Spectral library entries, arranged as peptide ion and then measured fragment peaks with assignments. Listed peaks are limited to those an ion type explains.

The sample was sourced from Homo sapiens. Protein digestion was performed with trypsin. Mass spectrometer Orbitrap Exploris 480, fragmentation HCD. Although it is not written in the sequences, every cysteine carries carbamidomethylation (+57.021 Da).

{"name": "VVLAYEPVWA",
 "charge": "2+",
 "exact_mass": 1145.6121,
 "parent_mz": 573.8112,
 "mz_array": [136.076, 159.091, 169.133, 171.149, 197.128, 199.143, 207.113, 213.161, 235.107, 276.133, 284.196, 293.112, 312.227, 326.172, 348.191, 355.270, 364.149, 383.206, 383.265, 390.168, 447.259, 472.254, 477.231, 489.234, 518.334, 546.327, 675.370, 772.420, 871.486],
 "intensity_array": [0.077, 1.000, 0.079, 0.290, 0.063, 0.231, 0.024, 0.025, 0.052, 0.456, 0.044, 0.047, 0.125, 0.024, 0.031, 0.026, 0.032, 0.077, 0.119, 0.054, 0.055, 0.112, 0.080, 0.032, 0.038, 0.074, 0.181, 0.087, 0.044],
 "label": ["immonium Y", "immonium W", "int PV-CO", "a2", "int PV", "b2", "int AY-CO", "int VL", "int AY", "y2", "int VLA", "int YE", "b3", "int EPV", "int LAY", "a4", "int AYE", "int PVW", "b4", "int YEP", "int VLAY", "y4", "int LAYE", "int YEPV", "a5", "b5", "b6", "b7", "b8"]}
Confidence: 0.99